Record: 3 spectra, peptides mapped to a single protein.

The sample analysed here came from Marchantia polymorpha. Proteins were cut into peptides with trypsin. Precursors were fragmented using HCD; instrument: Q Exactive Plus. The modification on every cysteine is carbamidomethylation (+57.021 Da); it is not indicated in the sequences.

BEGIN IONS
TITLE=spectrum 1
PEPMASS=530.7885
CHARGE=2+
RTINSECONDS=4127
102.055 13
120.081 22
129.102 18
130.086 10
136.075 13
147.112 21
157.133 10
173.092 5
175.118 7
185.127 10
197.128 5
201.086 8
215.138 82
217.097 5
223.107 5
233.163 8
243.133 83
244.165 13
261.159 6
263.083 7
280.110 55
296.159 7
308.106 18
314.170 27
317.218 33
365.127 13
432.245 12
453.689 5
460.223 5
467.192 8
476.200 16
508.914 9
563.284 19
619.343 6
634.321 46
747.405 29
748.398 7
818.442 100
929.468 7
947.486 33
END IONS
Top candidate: IEALAMDGLK
ID confidence: 0.99
Matched peaks: imm(E) = 102.055, y1-H2O = 129.102, y1-NH3 = 130.086, y1 = 147.112, internal AL-CO = 157.133, internal EA-CO = 173.092, internal AL = 185.127, internal EA = 201.086, a2 = 215.138, b2 = 243.133, b3-H2O = 296.159, b3 = 314.170, y3 = 317.218, y4 = 432.245, y5 = 563.284, y6 = 634.321, y7 = 747.405, y8 = 818.442, y9-H2O = 929.468, y9 = 947.486

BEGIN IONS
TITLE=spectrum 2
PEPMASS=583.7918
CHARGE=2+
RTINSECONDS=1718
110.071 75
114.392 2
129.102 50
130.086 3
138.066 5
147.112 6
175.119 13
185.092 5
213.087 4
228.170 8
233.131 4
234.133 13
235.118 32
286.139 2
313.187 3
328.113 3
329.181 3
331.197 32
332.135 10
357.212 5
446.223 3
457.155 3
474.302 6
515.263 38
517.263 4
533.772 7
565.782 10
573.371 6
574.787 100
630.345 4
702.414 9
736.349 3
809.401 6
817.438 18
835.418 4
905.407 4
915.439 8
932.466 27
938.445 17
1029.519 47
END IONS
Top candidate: HPDDEVTVVR
ID confidence: 0.99
Matched peaks: imm(H) = 110.071, y1 = 175.119, internal PD-CO = 185.092, internal PD = 213.087, b2 = 235.118, internal PDD = 328.113, b3-H2O = 332.135, internal PDDE = 457.155, y4 = 474.302, y9++ = 515.263, y5 = 573.371, precursor-H2O++ = 574.787, y6 = 702.414, y7 = 817.438, y8-NH3 = 915.439, y8 = 932.466, y9 = 1029.519

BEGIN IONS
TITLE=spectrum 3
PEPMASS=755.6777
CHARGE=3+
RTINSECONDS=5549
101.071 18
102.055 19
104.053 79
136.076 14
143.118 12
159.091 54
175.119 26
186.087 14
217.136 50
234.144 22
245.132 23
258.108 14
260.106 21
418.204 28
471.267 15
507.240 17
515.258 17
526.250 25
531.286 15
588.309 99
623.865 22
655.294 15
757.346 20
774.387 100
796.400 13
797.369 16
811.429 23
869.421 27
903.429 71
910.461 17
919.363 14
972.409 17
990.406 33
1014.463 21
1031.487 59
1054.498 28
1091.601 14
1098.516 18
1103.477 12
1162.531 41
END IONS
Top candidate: MLEDAETEALMQEWGLNER
ID confidence: 0.99
Matched peaks: imm(Q) = 101.071, imm(E) = 102.055, imm(M) = 104.053, imm(W) = 159.091, y1 = 175.119, a2 = 217.136, b2 = 245.132, internal QE = 258.108, internal MQ = 260.106, y3 = 418.204, y8-H2O++ = 507.240, y4 = 531.286, y5 = 588.309, y6 = 774.387, y7 = 903.429, b8 = 919.363, b9 = 990.406, y8-NH3 = 1014.463, y8 = 1031.487, b10 = 1103.477, y9 = 1162.531

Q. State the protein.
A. LysM domain-containing protein (AXG93_4448s1050, A0A176VD03).